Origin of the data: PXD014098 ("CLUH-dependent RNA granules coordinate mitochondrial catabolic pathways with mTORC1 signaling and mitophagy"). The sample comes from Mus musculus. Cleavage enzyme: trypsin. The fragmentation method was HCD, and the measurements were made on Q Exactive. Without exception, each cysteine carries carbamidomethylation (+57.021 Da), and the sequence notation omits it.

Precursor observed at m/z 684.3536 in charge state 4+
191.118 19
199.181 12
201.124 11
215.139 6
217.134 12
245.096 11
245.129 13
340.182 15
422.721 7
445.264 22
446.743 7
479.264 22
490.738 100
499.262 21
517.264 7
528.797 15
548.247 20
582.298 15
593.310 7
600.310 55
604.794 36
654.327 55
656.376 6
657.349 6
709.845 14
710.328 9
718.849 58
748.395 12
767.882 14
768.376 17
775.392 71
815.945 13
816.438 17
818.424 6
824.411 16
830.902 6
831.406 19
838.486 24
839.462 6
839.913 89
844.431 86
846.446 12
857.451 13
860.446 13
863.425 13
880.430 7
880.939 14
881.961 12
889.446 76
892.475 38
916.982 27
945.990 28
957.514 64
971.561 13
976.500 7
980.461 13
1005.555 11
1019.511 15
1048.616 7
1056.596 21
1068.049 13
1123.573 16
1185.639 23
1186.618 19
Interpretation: RDVQTPFLVELEVLDGHEPDGGRR - 99%
Elemental formula: C118H188N36O39 | Calculated monoisotopic mass: 2733.3834 Da | Cleavages seen: 14 of 23 | Stretches of unproven order: R1-Q4, G16-E18, P19-D20, G21-R24
Labelled peaks: 445.264 y4, 657.349 y6 +PD, 980.461 y9 +GHE, 490.738 y9 2+, 548.247 y10 2+ +D, 604.794 y11 2+ +L, 654.327 y12 2+ +V, 718.849 y13 2+ +E, 775.392 y14 2+ +L, 517.264 y14 3+, 839.913 y15 2+ +E, 889.446 y16 2+ +V, 945.990 y17 2+ +L, 1019.511 y18 2+ +F, 1068.049 y19 2+ +P, 499.262 b4, 600.310 b5 +T, 844.431 b7 +PF, 422.721 b7 2+, 957.514 b8 +L, 479.264 b8 2+, 1056.596 b9 +V, 528.797 b9 2+, 1185.639 b10 +E, 593.310 b10 2+, 768.376 y7-H2O, 709.845 y13-H2O 2+, 710.328 y13-NH3 2+, 830.902 y15-H2O 2+, 831.406 y15-NH3 2+, 880.939 y16-NH3 2+, 582.298 b5-H2O, 340.182 b6-H2O 2+, 816.438 a7, 217.134 int(PF-CO), 245.129 int(PF)